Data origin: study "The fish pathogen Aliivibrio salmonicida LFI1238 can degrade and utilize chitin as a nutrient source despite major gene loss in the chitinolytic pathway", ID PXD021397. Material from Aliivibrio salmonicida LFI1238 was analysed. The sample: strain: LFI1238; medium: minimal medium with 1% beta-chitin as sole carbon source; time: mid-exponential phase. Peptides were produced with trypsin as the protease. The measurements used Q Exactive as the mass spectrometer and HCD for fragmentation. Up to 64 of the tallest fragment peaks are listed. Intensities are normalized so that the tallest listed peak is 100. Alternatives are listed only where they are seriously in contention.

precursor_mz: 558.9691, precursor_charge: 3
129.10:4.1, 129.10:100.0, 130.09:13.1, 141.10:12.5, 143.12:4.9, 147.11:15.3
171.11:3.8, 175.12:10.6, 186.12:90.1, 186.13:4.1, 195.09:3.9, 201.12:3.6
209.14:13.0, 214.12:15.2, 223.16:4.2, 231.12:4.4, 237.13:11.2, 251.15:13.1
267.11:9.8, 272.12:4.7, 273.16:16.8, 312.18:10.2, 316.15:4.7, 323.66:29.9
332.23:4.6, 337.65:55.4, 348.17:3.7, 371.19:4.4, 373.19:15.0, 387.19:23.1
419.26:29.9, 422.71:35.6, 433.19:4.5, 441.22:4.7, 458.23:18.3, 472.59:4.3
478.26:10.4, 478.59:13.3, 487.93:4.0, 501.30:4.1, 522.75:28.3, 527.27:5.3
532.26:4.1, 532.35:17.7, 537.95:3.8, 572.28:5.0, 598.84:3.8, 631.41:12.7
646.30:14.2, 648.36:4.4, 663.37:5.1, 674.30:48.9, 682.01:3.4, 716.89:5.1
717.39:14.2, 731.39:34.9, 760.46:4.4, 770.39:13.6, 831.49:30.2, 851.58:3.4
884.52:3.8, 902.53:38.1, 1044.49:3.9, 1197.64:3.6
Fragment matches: 129.10 [y1-H2O]; 130.09 [y1-NH3]; 143.12 [VA-CO internal]; 147.11 [y1]; 171.11 [VA internal]; 186.12 [a2]; 195.09 [GH internal]; 201.12 [IS internal]; 209.14 [VH-CO internal]; 214.12 [b2]; 237.13 [VH internal]; 267.11 [HE internal]; 272.12 [AAE internal]; 273.16 [SGK internal]; 332.23 [y3]; 337.65 [b6²⁺]; 371.19 [VAAE internal]; 387.19 [b7²⁺]; 419.26 [y4]; 422.71 [b8²⁺]; 458.23 [b9²⁺]; 487.93 [y14³⁺]; 501.30 [y10²⁺]; 522.75 [b10²⁺]; 532.35 [y5]; 572.28 [b11²⁺]; 631.41 [y6]; 646.30 [a6]; 674.30 [b6]; 731.39 [y14²⁺]; 760.46 [y7]; 831.49 [y8]; 884.52 [y9-H2O]; 902.53 [y9]; 1044.49 [b10]
Proposed sequence: [+57.0215]-GVHEGHVAAEVISGKK
Conf.: more likely than not